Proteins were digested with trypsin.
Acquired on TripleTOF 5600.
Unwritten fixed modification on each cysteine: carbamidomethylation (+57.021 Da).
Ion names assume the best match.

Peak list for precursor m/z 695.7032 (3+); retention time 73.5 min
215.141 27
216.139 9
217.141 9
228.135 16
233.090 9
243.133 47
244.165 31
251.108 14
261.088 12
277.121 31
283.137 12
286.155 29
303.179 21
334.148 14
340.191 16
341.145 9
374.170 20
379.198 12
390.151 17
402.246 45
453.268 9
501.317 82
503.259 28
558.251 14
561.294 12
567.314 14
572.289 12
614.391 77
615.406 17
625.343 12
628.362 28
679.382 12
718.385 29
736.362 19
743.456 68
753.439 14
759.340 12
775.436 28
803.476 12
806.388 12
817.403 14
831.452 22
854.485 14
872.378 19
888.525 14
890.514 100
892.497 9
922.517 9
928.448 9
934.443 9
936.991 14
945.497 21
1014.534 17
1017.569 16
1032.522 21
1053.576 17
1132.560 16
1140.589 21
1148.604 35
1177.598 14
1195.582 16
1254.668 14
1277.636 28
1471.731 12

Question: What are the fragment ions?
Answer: 215.141 (EL-CO internal); 228.135 (LN internal); 243.133 (EL internal); 277.121 (FE internal); 286.155 (y2-NH3); 303.179 (y2); 379.198 (b3); 402.246 (y3); 501.317 (y4); 567.314 (PELLN internal); 614.391 (y5); 718.385 (b6); 736.362 (b12²⁺); 831.452 (b7); 890.514 (y7); 945.497 (b8); 1014.534 (b9-H2O); 1032.522 (b9); 1053.576 (y8); 1140.589 (y9); 1177.598 (b10-H2O); 1195.582 (b10); 1254.668 (y10); 1471.731 (b12)

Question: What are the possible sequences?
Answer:
- SKYPELLNSYFEIVVQR, confident

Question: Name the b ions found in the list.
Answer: b3, b6, b7, b8, b9, b10 and b12.

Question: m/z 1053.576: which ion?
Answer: The ion at m/z 1053.576 is y8, corresponding to the last 8 residues (YFEIVVQR), charge 1+.

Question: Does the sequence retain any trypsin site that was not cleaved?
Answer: 1, located after K2.

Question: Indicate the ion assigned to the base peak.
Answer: Ion: y7. m/z: 890.514. Corresponds to the last 7 residues (FEIVVQR), charge 1+.